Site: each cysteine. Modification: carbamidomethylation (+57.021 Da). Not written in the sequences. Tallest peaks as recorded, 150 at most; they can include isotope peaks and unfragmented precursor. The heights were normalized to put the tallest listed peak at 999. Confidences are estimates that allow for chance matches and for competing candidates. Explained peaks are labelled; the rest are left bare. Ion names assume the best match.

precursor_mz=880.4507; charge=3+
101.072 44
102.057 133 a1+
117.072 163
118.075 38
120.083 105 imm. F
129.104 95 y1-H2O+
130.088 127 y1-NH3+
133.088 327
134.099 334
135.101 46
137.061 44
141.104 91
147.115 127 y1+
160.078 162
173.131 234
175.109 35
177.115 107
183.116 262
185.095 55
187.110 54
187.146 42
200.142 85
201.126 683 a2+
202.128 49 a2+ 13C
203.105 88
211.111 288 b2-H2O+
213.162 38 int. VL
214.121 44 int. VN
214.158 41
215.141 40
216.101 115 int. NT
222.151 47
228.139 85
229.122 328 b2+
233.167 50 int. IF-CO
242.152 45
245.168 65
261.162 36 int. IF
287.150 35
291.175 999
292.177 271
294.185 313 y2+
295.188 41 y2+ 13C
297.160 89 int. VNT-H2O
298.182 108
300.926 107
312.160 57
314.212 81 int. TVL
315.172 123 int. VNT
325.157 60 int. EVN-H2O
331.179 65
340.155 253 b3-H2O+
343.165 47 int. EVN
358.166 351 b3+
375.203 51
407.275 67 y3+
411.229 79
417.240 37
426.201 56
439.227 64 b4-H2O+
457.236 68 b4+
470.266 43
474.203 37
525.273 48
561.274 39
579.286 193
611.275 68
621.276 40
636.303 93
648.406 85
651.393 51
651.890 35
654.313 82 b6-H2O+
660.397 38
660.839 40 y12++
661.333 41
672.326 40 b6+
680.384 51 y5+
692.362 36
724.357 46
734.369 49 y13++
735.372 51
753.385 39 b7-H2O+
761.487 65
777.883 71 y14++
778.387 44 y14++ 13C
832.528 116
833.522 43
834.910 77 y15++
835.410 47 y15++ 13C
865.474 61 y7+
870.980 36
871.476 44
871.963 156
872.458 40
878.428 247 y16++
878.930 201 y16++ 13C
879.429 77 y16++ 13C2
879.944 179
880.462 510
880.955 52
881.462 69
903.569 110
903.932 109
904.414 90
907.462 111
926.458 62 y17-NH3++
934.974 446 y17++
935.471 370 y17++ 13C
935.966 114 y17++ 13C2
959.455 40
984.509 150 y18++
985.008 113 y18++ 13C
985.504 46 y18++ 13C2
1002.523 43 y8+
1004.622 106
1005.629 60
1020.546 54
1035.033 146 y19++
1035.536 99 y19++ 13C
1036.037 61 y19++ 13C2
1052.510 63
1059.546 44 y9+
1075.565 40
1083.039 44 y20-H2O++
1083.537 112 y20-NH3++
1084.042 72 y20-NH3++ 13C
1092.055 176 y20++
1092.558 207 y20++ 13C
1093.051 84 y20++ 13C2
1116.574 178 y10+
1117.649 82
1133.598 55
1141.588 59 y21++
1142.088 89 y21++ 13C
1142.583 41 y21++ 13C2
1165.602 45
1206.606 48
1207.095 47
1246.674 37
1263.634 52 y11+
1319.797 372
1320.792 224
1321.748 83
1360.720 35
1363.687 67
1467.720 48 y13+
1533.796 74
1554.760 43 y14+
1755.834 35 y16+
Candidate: EVEVNTVLSNSFGFGGHNACLIFK
Chance of being right: 99%
Competing matches: -
Mods: only the fixed ones
Elemental formula: C118H179N31O36S
Error: +17.1 ppm
Intensity explained: 48%
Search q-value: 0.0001
Protein: 3-oxoacyl-[acyl-carrier-protein] synthase 2 (fabF, A0A1D2KUI8)
Organism: Brochothrix thermosphacta
Order not shown by the fragments: E1-V2, N18-A19, C20-L21

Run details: Sample details: material: bacterial cells; medium: meat simulation medium; time: exponential growth phase. The enzyme used for digestion was trypsin. MS/MS on Q Exactive HF-X, fragmentation by HCD.